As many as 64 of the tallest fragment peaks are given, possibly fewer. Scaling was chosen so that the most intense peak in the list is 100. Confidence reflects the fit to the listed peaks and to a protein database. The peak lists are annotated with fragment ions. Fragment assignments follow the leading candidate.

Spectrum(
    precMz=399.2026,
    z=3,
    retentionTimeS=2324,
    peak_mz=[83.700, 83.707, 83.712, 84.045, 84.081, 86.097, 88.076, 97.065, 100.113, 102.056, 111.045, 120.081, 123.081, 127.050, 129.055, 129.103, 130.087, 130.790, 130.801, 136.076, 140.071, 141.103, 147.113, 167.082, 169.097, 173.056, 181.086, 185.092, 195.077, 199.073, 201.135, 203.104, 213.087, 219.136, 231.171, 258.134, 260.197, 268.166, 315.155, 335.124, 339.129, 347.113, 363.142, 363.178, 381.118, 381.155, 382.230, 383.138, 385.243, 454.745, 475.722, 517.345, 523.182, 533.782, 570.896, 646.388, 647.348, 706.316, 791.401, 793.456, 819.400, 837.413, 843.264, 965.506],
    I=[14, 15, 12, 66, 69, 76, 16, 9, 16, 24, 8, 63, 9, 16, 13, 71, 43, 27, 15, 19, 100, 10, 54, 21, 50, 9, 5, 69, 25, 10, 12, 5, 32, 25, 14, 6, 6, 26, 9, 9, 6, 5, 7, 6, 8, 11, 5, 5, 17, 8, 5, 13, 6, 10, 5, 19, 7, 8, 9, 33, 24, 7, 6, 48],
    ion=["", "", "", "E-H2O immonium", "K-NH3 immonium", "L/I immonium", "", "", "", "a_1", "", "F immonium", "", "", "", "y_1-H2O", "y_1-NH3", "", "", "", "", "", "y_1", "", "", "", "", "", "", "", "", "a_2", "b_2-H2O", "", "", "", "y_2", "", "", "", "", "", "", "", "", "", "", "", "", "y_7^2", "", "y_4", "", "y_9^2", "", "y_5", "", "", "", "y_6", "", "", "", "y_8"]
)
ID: ETGDFERTLK, 0.99
PTMs: none
Formula: C51H82N14O19
Monoisotopic mass: 1194.5881 Da
Precursor mass error: -1.8 ppm
Intensity explained: 47%
Cleavages seen: 8 of 9
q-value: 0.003
Protein match: Platelet-activating factor acetylhydrolase IB subunit beta (PAFAH1B1, P43034)
Residues: 138-147
Species: Homo sapiens

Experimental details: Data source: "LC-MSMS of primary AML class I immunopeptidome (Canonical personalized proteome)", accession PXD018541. The sample is from Homo sapiens. The sample: material: leukemic blasts; clinical group: acute myeloid leukemia; extract: MHC class I peptides. Which protease was used? None; the peptides were measured undigested. These spectra were measured on Q Exactive HF.